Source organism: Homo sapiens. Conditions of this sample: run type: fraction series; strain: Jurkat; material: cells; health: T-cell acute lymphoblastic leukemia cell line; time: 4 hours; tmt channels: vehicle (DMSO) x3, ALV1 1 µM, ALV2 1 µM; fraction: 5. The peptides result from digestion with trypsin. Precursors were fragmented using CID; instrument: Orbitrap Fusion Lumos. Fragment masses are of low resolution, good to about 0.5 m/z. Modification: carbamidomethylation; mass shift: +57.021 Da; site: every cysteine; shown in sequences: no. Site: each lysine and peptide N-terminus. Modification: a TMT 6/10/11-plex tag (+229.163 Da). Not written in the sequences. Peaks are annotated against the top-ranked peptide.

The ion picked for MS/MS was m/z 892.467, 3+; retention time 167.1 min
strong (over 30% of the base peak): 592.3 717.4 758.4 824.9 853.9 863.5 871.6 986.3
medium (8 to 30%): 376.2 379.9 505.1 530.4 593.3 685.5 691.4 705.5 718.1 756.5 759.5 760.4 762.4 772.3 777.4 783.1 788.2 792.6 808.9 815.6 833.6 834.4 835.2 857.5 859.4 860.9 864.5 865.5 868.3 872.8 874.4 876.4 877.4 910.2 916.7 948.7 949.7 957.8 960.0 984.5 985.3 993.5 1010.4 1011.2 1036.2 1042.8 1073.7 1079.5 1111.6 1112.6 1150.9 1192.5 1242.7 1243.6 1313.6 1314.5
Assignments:
863.5 y6
717.4 b11²⁺
824.9 b13-H2O²⁺ or b13-NH3²⁺
592.3 y3
783.1 b12²⁺
1042.8 b17²⁺ or y17²⁺
833.6 b13²⁺
691.4 y4
762.4 y5
1111.6 y8
1313.6 y10
1242.7 y9
1112.6 y8 M+1
993.5 b16²⁺ or y7-NH3
1314.5 y10 M+1
376.2 y1
593.3 y3 M+1
777.4 b5
Assignment: LTFGESLM[Oxidation]THAMTFTAVSEK, 0.99
Formula: C113[13C]8H193N25[15N]2O36S2; Intensity explained: 32%; Protein match: Bleomycin hydrolase (BLMH, Q13867); Residues: 363-382; Taxon: Homo sapiens